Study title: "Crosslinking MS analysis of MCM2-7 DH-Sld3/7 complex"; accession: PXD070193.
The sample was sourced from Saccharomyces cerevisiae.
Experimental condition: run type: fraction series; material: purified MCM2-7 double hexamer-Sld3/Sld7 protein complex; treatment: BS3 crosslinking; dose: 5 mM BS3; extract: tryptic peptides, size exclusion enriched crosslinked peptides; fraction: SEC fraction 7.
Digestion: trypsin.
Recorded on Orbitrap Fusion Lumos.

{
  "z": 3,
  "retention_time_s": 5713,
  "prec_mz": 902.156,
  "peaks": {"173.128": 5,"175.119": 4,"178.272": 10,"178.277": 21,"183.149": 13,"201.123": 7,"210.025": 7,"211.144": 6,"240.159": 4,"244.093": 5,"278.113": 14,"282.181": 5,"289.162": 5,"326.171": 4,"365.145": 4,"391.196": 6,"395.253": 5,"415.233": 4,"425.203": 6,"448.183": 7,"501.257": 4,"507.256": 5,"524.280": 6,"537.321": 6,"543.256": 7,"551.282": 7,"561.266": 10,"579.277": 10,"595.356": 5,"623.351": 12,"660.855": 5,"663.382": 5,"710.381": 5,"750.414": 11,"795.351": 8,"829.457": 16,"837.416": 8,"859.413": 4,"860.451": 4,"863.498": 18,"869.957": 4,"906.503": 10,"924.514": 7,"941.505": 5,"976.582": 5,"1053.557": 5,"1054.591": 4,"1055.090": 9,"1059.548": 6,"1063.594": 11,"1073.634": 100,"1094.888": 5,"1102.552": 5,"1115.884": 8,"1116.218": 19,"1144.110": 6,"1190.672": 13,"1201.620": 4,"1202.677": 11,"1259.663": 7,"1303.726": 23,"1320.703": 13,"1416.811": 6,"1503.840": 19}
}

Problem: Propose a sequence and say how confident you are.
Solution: {"YNSTLPLAQNVSLTEPILSRFDIL": "99%"}

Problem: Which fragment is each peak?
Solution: 1073.634 y9 | 1303.726 y11 | 1503.840 y13 | 863.498 y7 | 278.113 b2 | 183.149 internal LP-CO | 623.351 internal PLAQNV | 1202.677 y10 | 750.414 y6 | 1063.594 y19++ | 579.277 b5 | 561.266 b5-H2O | 1055.090 y19-NH3++ | 551.282 a5 | 448.183 b4-H2O | 201.123 internal SL | 537.321 y9++ | 211.144 internal LP | 524.280 internal PLAQN | 1416.811 y12 | 663.382 y5 | 976.582 y8 | 173.128 internal SL-CO | 282.181 internal PLA | 1102.552 b10 | 1201.620 b11 | 860.451 b8 | 1054.591 y19-H2O++ | 365.145 b3

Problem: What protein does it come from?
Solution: DNA replication licensing factor MCM2 (MCM2, P29469), residues 657 to 680.

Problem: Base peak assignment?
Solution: m/z 1073.634 is assigned as y9, that is, the last 9 residues (PILSRFDIL), charge 1+.